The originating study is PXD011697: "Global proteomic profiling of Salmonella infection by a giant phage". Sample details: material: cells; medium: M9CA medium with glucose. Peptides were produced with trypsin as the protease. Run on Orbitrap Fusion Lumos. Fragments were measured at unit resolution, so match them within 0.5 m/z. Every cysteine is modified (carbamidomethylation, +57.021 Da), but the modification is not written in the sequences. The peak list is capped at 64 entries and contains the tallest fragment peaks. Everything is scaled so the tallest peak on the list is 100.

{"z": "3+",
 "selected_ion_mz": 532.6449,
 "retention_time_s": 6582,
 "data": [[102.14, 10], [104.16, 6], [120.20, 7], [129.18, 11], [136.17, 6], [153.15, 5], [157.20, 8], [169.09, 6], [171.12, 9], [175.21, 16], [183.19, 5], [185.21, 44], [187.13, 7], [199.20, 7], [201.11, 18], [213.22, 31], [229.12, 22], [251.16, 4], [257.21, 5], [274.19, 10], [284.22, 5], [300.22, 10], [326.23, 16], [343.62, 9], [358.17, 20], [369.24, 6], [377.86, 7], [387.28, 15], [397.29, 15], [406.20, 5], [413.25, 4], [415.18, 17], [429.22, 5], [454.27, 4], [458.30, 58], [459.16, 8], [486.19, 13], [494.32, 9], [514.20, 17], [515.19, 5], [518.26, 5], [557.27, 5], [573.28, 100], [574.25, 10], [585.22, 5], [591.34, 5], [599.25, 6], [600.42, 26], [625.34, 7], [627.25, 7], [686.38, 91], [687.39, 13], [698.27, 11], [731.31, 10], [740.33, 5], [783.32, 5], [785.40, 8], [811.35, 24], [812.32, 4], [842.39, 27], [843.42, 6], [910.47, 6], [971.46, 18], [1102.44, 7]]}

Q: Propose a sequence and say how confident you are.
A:
1) VLLAPMEGVLDALVR	very strong, 99%

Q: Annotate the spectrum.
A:
573.28,y5
686.38,y6
458.30,y4
185.21,a2
213.22,b2
842.39,y8
600.42,y11²⁺
811.35,b8
971.46,y9
175.21,y1
326.23,b3
387.28,y3
397.29,b4
486.19,y9²⁺
687.39,y6 iso1
274.19,y2
574.25,y5 iso1
343.62,y6²⁺
494.32,b5
157.20,y1-H2O
785.40,y7
459.16,y4 iso1
377.86,b7²⁺
625.34,b6
1102.44,y10
910.47,b9
843.42,y8 iso1
104.16,immonium M
257.21,y2-NH3
591.34,y11-H2O²⁺
406.20,b8²⁺
812.32,b8 iso1

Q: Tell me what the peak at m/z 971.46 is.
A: m/z 971.46 = y9; the last 9 residues (EGVLDALVR), charge 1+.